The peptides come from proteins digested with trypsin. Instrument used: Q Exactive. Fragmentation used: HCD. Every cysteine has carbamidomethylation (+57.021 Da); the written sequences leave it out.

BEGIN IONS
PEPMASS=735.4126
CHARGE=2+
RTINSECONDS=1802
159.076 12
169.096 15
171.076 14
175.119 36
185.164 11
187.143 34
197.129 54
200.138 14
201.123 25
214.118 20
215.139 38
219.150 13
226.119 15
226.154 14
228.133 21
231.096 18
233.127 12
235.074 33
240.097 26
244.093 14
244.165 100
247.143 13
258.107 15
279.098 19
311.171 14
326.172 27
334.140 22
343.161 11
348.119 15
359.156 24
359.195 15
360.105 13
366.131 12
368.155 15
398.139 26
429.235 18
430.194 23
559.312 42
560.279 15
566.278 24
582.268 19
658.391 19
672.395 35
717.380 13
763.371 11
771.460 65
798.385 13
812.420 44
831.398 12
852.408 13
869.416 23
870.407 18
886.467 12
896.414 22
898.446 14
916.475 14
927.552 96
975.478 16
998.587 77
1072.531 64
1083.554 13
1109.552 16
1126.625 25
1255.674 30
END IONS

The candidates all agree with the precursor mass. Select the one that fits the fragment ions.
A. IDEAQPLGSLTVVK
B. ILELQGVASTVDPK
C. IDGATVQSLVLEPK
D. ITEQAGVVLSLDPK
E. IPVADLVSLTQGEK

It's D: ITEQAGVVLSLDPK. The matched b and y ions number 0 for A, 4 for B, 1 for C, 10 for D and 0 for E.

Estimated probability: 0.99
Labelled peaks:
187.143  a2
197.129  b2-18
201.123  int LS
215.139  b2
226.154  y2-18
228.133  int AGV
231.096  int TE
240.097  int EQ-18
244.165  y2
258.107  int EQ
326.172  b3-18
359.156  int TEQ
359.195  y3
429.235  int LSLD
430.194  int TEQA
559.312  y5
672.395  y6
771.460  y7
927.552  y9
998.587  y10
1126.625  y11
1255.674  y12